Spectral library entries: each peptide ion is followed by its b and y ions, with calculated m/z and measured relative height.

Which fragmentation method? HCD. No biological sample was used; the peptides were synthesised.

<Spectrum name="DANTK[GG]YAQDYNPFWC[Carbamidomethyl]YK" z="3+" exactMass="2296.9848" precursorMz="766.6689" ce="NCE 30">
<mz>147.113 187.071 301.114 310.176 402.162 439.704 450.707 470.207 503.733 507.729 561.247 589.260 644.300 656.286 803.354 807.363 878.400 900.407 948.922 999.446 1006.459 1014.450 1121.486 1177.514 1284.549 1292.541 1398.592 1420.599 1491.636</mz>
<intensity>5.0 14.0 7.0 10.0 8.0 1.0 33.0 26.0 1.0 3.0 2.0 1.0 7.0 34.0 20.0 7.0 7.0 100.0 2.0 2.0 4.0 22.0 11.0 6.0 2.0 5.0 1.0 2.0 2.0</intensity>
<assignment>"y1" "b2" "b3" "y2" "b4" "b7^2" "y6^2" "y3" "b8^2" "y7^2" "b9^2" "y8^2" "b5" "y4" "y5" "b6" "b7" "y6" "y13^2" "y14^2" "b8" "y7" "b9" "y8" "b10" "y9" "b11" "y10" "y11"</assignment>
</Spectrum>

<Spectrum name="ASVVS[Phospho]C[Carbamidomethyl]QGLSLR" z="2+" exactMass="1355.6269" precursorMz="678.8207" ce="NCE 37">
<mz>159.076 175.119 258.145 288.203 375.235 488.319 545.341 673.399 833.430 1000.428</mz>
<intensity>24.0 71.0 23.0 16.0 61.0 15.0 100.0 46.0 61.0 20.0</intensity>
<assignment>"b2" "y1" "b3" "y2" "y3" "y4" "y5" "y6" "y7" "y8"</assignment>
</Spectrum>

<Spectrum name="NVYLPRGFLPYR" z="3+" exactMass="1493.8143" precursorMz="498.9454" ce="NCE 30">
<mz>175.119 214.119 435.235 503.285 559.827 641.359 690.893 752.409</mz>
<intensity>4.0 5.0 4.0 17.0 15.0 100.0 5.0 2.0</intensity>
<assignment>"y1" "b2" "y3" "y8^2" "y9^2" "y10^2" "y11^2" "y6"</assignment>
</Spectrum>

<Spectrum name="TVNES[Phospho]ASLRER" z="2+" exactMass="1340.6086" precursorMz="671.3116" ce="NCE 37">
<mz>175.119 201.123 304.162 315.166 330.693 366.212 444.209 460.263 573.347 660.379 731.416 1038.462</mz>
<intensity>100.0 92.0 28.0 31.0 16.0 44.0 9.0 10.0 9.0 23.0 20.0 6.0</intensity>
<assignment>"y1" "b2" "y2" "b3" "y5^2" "y6^2" "b4" "y3" "y4" "y5" "y6" "b9"</assignment>
</Spectrum>

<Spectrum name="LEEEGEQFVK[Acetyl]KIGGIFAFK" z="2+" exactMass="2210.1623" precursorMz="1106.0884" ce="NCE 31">
<mz>147.113 243.134 294.181 365.218 372.177 512.287 558.241 625.371 682.392 739.414 762.951 815.342 852.498 855.983 980.593 985.025 1150.698 1249.767</mz>
<intensity>36.0 60.0 75.0 40.0 21.0 68.0 13.0 11.0 19.0 100.0 13.0 15.0 64.0 21.0 58.0 16.0 77.0 48.0</intensity>
<assignment>"y1" "b2" "y2" "y3" "b3" "y4" "b5" "y5" "y6" "y7" "y13^2" "b7" "y8" "y15^2" "y9" "y17^2" "y10" "y11"</assignment>
</Spectrum>

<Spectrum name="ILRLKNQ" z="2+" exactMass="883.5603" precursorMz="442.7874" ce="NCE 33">
<mz>147.076 227.175 261.119 369.753 383.277 386.245 496.361 502.298 624.456 658.399 738.498 771.484</mz>
<intensity>99.0 12.0 33.0 37.0 47.0 24.0 18.0 10.0 100.0 53.0 82.0 62.0</intensity>
<assignment>"y1" "b2" "y2" "b6^2" "b3" "y6^2" "b4" "y4" "b5" "y5" "b6" "y6"</assignment>
</Spectrum>

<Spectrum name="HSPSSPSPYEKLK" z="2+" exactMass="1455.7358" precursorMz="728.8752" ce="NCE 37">
<mz>147.113 225.098 260.197 388.292 496.215 517.334 680.300 777.451 864.483 961.535 1048.567 1135.599 1232.652 1319.684</mz>
<intensity>6.0 100.0 9.0 6.0 3.0 5.0 5.0 17.0 3.0 13.0 5.0 6.0 36.0 8.0</intensity>
<assignment>"y1" "b2" "y2" "y3" "b5" "y4" "b7" "y6" "y7" "y8" "y9" "y10" "y11" "y12"</assignment>
</Spectrum>

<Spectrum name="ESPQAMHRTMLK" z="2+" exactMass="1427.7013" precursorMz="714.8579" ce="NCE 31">
<mz>147.113 217.082 260.197 391.237 442.193 458.746 492.285 494.265 513.230 558.294 585.263 606.821 641.805 644.271 648.386 650.337 781.330 785.445 916.486 937.431 987.523 1038.479 1115.581 1169.519 1212.634 1282.603</mz>
<intensity>10.0 3.0 7.0 2.0 1.0 1.0 2.0 1.0 4.0 3.0 9.0 100.0 17.0 2.0 10.0 23.0 2.0 20.0 17.0 3.0 24.0 2.0 7.0 3.0 7.0 3.0</intensity>
<assignment>"y1" "b2" "y2" "y3" "b4" "y7^2" "y4" "y8^2" "b5" "y9^2" "b10^2" "y10^2" "b11^2" "b6" "y5" "y11^2" "b7" "y6" "y7" "b8" "y8" "b9" "y9" "b10" "y10" "b11"</assignment>
</Spectrum>

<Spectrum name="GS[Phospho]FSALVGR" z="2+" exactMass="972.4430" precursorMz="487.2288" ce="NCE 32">
<mz>175.119 232.140 331.209 444.293 515.330 602.362 749.430</mz>
<intensity>7.0 17.0 26.0 36.0 45.0 100.0 4.0</intensity>
<assignment>"y1" "y2" "y3" "y4" "y5" "y6" "y7"</assignment>
</Spectrum>

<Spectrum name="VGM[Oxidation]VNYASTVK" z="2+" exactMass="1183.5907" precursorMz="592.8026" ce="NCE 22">
<mz>147.113 157.097 246.181 304.133 347.229 403.201 434.261 505.298 514.758 517.244 543.268 668.361 680.307 751.344 782.404 881.473 1028.508 1085.530</mz>
<intensity>15.8 10.5 5.3 84.2 10.5 31.6 26.3 42.1 100.0 10.5 52.6 36.8 5.3 10.5 94.7 84.2 10.5 31.6</intensity>
<assignment>"y1" "b2" "y2" "b3" "y3" "b4" "y4" "y5" "y9^2" "b5" "y10^2" "y6" "b6" "b7" "y7" "y8" "y9" "y10"</assignment>
</Spectrum>

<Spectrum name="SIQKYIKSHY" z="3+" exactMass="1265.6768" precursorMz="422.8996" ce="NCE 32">
<mz>182.081 201.123 319.140 324.179 329.182 405.711 406.172 457.277 469.758 533.788 534.267 543.309 590.330 620.340 647.351 810.414 938.509</mz>
<intensity>61.5 34.6 100.0 3.8 11.5 11.5 86.5 3.8 28.9 25.0 100.0 5.8 9.6 19.2 61.5 82.7 15.4</intensity>
<assignment>"y1" "b2" "y2" "y5^2" "b3" "y6^2" "y3" "b4" "y7^2" "y8^2" "y4" "b9^2" "y9^2" "b5" "y5" "y6" "y7"</assignment>
</Spectrum>

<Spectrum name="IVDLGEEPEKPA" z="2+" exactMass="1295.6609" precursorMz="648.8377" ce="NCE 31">
<mz>187.108 213.160 315.203 328.187 485.248 541.298 627.335 670.341 756.377 799.383 856.405 969.489 982.473 1084.516 1183.584</mz>
<intensity>77.0 49.0 21.0 98.0 3.0 61.0 5.0 18.0 10.0 7.0 66.0 29.0 4.0 100.0 16.0</intensity>
<assignment>"y2" "b2" "y3" "b3" "y9^2" "y5" "b6" "y6" "b7" "y7" "y8" "y9" "b9" "y10" "y11"</assignment>
</Spectrum>